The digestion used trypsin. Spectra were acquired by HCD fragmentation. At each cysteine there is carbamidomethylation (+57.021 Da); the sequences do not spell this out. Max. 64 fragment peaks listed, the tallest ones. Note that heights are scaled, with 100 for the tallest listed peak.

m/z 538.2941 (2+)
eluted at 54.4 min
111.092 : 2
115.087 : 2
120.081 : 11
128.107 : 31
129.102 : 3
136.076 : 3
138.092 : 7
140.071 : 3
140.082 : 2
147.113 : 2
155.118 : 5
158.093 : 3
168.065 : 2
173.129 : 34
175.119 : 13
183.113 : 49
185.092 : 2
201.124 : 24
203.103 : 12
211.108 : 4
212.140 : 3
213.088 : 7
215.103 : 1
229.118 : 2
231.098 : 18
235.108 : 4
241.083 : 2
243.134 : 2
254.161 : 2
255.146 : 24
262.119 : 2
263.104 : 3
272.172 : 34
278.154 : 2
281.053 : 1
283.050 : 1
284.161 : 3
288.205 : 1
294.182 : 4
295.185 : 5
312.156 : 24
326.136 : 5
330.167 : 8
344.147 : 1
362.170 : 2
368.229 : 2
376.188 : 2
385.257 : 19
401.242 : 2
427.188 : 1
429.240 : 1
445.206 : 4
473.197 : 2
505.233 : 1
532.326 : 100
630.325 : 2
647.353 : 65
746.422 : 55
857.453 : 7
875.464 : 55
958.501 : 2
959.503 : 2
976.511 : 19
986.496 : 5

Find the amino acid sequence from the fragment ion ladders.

Precursor at m/z 538.2941 and 2+, hence neutral mass 1074.574 Da.

The y ions, taken from the C-terminus, build up from water plus a proton (19.018):
y1 175.119: +156.101 = R
y2 272.172: +97.053 = P
y3 385.257: +113.085 = L/I
y4 532.326: +147.069 = F
y5 647.353: +115.027 = D
y6 746.422: +99.069 = V
y7 875.464: +129.042 = maybe E
y8 976.511: +101.047 = T
From: last y ion; to: whole peptide (MH+); difference: 99.07 = V

Reading the b ions from the N-terminus, with a proton (1.007) as the start:
b2 201.124: +200.117 = a gap that may be L/I + S, or T + V (this step gives no order)
b3 330.167: +129.043 = maybe E
b4 429.240: +99.073 = V

So far the sequence reads VT[gap 129.043]VDFLPR, with masses in place of the unread parts. Read L as L or I.

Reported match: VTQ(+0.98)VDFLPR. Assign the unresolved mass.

Q(+0.98) accounts for the 129.043 gap (calc. 129.043).
Total: 1074.571 Da calculated, 1074.574 Da from the precursor.

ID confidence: 99%
Fragment ions: 120.081 is F immonium | 158.093 is y1-17 | 173.129 is a2 | 175.119 is y1 | 183.113 is b2-18 | 201.124 is b2 | 203.103 is TQ(+0.98)-28 internal | 213.088 is TQ(+0.98)-18 internal | 215.103 is VD internal | 229.118 is Q(+0.98)V internal | 231.098 is TQ(+0.98) internal | 235.108 is DF-28 internal | 254.161 is y2-18 | 255.146 is y2-17 | 263.104 is DF internal | 272.172 is y2 | 312.156 is b3-18 | 330.167 is b3 | 344.147 is Q(+0.98)VD internal | 362.170 is VDF internal | 368.229 is y3-17 | 376.188 is DFL internal | 385.257 is y3 | 401.242 is a4 | 429.240 is b4 | 532.326 is y4 | 630.325 is y5-17 | 647.353 is y5 | 746.422 is y6 | 857.453 is y7-18 | 875.464 is y7 | 958.501 is y8-18 | 959.503 is y8-18 M+1 | 976.511 is y8